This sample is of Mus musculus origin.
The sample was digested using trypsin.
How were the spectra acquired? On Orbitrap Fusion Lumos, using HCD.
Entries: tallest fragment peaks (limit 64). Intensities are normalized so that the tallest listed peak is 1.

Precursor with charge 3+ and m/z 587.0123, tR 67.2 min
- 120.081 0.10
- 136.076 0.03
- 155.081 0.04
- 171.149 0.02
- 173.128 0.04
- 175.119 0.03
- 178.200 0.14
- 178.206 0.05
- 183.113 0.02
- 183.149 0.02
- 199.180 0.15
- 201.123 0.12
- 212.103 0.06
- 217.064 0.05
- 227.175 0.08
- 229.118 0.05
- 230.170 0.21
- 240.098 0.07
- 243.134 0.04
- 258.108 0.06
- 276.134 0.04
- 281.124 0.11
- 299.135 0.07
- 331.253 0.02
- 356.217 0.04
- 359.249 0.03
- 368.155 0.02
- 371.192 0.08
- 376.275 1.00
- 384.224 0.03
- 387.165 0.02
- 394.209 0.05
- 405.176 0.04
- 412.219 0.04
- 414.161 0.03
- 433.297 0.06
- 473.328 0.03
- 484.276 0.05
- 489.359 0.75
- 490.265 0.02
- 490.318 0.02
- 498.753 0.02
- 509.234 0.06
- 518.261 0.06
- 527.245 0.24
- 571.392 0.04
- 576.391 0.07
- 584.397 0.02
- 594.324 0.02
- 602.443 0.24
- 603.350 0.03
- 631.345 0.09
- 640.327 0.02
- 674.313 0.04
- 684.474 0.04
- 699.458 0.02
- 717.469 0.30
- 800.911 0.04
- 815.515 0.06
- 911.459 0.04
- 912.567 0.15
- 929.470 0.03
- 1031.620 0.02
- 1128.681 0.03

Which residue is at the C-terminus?
Lysine, K.

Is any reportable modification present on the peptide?
Reportable modification: yes; a TMT 6/10/11-plex tag on K14.

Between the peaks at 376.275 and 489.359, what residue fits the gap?
The spacing of 113.084 matches leucine or isoleucine (L/I), whose residue mass is 113.084.

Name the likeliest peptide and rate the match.
ILEQFPGGSIDLLK[TMT6plex]
Probability correct: 0.99

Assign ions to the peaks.
376.275 = y1 | 489.359 = y2 | 602.443 = y3 | 717.469 = y4 | 1031.620 = y8 | 1128.681 = y9 | 227.175 = b2 | 356.217 = b3 | 484.276 = b4 | 631.345 = b5 | 929.470 = b9 | 359.249 = y1-NH3 | 699.458 = y4-H2O | 911.459 = b9-H2O | 199.180 = a2 | 603.350 = a5 | 155.081 = int PG | 173.128 = int SI-CO | 183.113 = int SI-H2O | 201.123 = int SI | 212.103 = int PGG | 229.118 = int ID | 240.098 = int EQ-H2O | 243.134 = int LE | 258.108 = int EQ | 276.134 = int QF | 299.135 = int PGGS | 371.192 = int LEQ | 387.165 = int EQF-H2O | 405.176 = int EQF | 412.219 = int PGGSI | 518.261 = int LEQF | 527.245 = int PGGSID | 120.081 = immonium F | 230.170 = whole tag